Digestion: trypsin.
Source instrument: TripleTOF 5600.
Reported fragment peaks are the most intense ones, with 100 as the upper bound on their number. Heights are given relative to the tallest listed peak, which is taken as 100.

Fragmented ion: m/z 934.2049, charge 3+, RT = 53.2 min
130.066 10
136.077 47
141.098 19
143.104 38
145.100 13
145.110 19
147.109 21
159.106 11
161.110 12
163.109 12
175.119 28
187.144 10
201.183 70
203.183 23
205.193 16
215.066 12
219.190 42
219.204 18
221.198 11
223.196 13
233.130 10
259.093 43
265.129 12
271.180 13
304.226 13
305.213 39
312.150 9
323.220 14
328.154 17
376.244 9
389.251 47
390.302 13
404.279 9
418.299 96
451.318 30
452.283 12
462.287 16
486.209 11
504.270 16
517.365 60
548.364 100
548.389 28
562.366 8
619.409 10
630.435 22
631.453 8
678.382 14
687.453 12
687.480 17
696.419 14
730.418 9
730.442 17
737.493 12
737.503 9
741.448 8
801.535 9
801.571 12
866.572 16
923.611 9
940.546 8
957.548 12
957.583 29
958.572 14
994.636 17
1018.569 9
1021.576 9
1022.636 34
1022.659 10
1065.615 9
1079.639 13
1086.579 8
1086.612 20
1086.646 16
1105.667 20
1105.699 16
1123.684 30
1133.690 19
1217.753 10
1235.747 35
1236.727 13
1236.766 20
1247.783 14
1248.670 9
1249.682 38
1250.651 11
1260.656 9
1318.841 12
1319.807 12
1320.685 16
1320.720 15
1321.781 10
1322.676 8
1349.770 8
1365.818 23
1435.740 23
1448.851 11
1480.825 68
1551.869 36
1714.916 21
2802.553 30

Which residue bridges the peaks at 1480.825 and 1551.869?
The residue matching the gap of 71.044 is alanine (A), residue mass 71.037.

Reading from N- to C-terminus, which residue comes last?
R = arginine.

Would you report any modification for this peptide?
Yes: an iTRAQ 8-plex tag on the N-terminus and an iTRAQ 8-plex tag on K1.

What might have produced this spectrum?
* [+304.2054]-K[+304.2054]EGVTIEDAYENLILDTIR (very high)

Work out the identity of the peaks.
immonium Y	136.08
y1	175.12
y2-NH3	271.18
whole tag	305.21
y3	389.25
b3^2	462.29
y4	504.27
y6	730.44
b1	737.50
b2	866.57
y8-NH3	940.55
y8	957.58
b4	1022.64
y9	1086.61
b5-H2O	1105.67
b5	1123.68
b6	1236.77
b17-NH3^2	1248.67
y10	1249.68
y11	1320.72
b7	1365.82
y12	1435.74
b8	1480.83
b9	1551.87
b10	1714.92

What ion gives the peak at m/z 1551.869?
Peak m/z 1551.869 -> b9: the first 9 residues (KEGVTIEDA), charge 1+.